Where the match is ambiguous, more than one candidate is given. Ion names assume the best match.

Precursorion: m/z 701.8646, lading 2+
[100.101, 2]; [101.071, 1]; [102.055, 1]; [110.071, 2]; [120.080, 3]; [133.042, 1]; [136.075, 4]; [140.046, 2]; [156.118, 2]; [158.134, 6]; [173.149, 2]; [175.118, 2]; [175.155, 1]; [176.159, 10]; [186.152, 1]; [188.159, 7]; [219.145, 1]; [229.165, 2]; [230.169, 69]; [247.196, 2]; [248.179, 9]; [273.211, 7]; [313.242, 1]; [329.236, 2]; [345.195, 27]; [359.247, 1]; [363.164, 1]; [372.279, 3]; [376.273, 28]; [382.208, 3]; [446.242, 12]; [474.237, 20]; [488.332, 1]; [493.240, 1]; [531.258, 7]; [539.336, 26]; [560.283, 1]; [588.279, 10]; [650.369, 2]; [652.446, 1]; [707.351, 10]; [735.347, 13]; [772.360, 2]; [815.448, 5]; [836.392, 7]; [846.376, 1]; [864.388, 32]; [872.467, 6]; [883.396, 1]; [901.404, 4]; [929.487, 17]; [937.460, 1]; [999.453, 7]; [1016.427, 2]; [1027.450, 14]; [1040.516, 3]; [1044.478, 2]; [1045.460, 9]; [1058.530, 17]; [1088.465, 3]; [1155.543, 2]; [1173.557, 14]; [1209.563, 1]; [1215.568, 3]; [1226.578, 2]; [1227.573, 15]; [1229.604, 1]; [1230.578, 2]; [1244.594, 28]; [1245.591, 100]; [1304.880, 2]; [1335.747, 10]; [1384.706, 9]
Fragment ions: y(1)+ = 376.273, y(2)+ = 539.336, y(4)+ = 815.448, y(5)+ = 872.467, y(6)+ = 929.487, y(7)+ = 1058.530, b(1)+ = 345.195, b(2)+ = 474.237, b(3)+ = 531.258, b(4)+ = 588.279, b(5)+ = 735.347, b(6)+ = 864.388, b(7)+ = 1027.450, y(1)-NH3+ = 359.247, y(3)-H2O+ = 650.369, y(7)-H2O+ = 1040.516, b(6)-H2O+ = 846.376, a(2)+ = 446.242, a(4)+ = 560.283, a(5)+ = 707.351, a(6)+ = 836.392, a(7)+ = 999.453, imm. E = 102.055, imm. F = 120.080, imm. Y = 136.075, whole tag = 230.169
Proposed sequence: [TMT6plex]-DEGGFEYK[TMT6plex] (confident)
Modified residues: a TMT 6/10/11-plex tag on the N-terminus and a TMT 6/10/11-plex tag on K8
Precursor neutral mass: 1401.715 Da

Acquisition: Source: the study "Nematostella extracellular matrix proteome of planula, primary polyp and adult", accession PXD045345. Source organism: Nematostella vectensis. The sample: material: decellularized mesoglea (extracellular matrix). Proteins were digested with trypsin. The spectra were recorded on Q Exactive.